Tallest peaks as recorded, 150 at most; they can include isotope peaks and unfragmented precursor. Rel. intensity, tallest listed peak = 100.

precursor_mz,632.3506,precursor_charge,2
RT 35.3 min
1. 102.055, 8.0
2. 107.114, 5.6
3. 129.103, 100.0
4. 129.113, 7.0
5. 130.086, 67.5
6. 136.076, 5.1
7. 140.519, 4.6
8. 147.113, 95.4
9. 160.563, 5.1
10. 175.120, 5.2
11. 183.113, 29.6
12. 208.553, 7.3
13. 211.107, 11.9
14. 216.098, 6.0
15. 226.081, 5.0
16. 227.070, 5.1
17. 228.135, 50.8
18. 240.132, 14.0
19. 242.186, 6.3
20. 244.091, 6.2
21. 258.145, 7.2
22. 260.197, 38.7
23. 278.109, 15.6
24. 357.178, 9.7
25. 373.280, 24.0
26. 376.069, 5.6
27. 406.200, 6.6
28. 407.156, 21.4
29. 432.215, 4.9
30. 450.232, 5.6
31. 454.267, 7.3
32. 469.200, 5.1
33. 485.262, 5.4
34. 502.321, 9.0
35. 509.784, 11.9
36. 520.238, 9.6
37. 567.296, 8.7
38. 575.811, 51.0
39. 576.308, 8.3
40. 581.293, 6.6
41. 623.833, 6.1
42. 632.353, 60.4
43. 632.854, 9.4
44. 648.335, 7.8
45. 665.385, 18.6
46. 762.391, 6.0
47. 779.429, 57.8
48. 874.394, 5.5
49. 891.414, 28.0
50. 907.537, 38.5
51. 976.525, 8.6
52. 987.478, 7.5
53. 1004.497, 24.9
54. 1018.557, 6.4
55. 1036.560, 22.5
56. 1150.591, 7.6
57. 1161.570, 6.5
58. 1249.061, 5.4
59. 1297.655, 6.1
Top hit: LNEKNYELLK
Certainty: 99%
Not ruled out: nothing close
Elemental formula: C57H94N14O18 | Error: -0.3 ppm | Explained intensity: 86% | Bonds covered: 9 of 9 | Source protein: V-type proton ATPase subunit H (ATP6V1H, Q9UI12) | Protein positions: 383-392
Ion assignments: 102.055 E immonium, 129.103 y1-H2O, 130.086 y1-NH3, 136.076 Y immonium, 147.113 y1, 211.107 b2-NH3, 216.098 int(NE-CO), 226.081 int(NE-H2O), 228.135 b2, 240.132 int(EK-H2O), 242.186 y2-H2O, 244.091 int(NE), 258.145 int(EK), 260.197 y2, 357.178 b3, 373.280 y3, 406.200 int(YEL), 407.156 int(NYE), 454.267 y7 2+, 485.262 b4, 502.321 y4, 509.784 y8-H2O 2+, 520.238 int(NYEL), 567.296 y9-NH3 2+, 575.811 y9 2+, 576.308 y9 2+ iso1, 581.293 b5-H2O, 623.833 precursor-NH3 2+, 632.353 precursor 2+, 632.854 precursor 2+ iso1, 665.385 y5, 762.391 b6, 779.429 y6, 874.394 b7-NH3, 891.414 b7, 907.537 y7, 987.478 b8-NH3, 1004.497 b8, 1018.557 y8-H2O, 1036.560 y8, 1150.591 y9

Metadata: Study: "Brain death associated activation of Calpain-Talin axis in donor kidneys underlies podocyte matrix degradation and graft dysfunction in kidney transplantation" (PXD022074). This one is from Homo sapiens. The proteins underwent trypsin digestion. For these measurements the instrument was Q Exactive HF.